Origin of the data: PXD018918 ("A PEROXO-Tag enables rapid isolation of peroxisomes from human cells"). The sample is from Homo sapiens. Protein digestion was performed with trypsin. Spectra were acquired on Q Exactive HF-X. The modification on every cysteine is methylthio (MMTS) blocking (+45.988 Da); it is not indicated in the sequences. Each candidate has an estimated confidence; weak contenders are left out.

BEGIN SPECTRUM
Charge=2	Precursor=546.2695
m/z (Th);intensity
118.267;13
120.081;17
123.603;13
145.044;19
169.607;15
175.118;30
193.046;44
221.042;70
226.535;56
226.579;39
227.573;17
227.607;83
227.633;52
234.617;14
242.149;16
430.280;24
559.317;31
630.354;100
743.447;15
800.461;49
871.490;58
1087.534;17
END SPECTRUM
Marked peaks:
175.12,y1
193.05,a2
221.04,b2
242.15,int AGL
430.28,y4
559.32,y5
630.35,y6
743.45,y7
800.46,y8
871.49,y9
Hits: {"CAAGLAELAAR": "very high, 99%"}
Mods: only the fixed ones; Formula: C44H78N14O14S2; Intensity explained: 55%; Bonds covered: 7 of 10; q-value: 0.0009; Protein match: COP9 signalosome complex subunit 1 (GPS1, Q13098)